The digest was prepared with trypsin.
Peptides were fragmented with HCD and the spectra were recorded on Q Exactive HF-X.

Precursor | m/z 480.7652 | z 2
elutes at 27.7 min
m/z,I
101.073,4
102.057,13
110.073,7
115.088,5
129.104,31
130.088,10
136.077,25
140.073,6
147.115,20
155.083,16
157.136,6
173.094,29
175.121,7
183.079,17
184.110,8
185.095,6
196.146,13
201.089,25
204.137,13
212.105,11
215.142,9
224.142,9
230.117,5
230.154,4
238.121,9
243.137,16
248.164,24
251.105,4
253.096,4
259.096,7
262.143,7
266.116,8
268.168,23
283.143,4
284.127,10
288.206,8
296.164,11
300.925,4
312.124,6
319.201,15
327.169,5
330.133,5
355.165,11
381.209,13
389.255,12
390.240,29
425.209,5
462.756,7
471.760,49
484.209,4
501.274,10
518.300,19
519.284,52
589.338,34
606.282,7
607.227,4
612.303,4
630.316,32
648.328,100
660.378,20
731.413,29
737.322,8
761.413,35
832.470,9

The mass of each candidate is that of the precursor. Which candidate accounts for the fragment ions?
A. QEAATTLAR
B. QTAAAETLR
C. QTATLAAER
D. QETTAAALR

Result: B, QTAAAETLR.

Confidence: 99%
Fragment annotation: a(1) (101.073); E immonium (102.057); y(1) (175.121); b(2)-H2O (212.105); b(2) (230.117); b(3)-H2O (283.143); b(3)-NH3 (284.127); y(2) (288.206); b(4)-NH3 (355.165); y(3) (389.255); p-H2O 2+ (471.760); y(4)-NH3 (501.274); y(4) (518.300); y(5) (589.338); y(6) (660.378); y(7) (731.413); y(8) (832.470)
Probable co-eluting peptide: EAIEEAATK, 2+, precursor 481.25. Ions: y(1) (147.115); b(2) (201.089); y(2) (248.164); y(3) (319.201); y(4) (390.240); y(5) (519.284); y(6) (648.328); y(7) (761.413)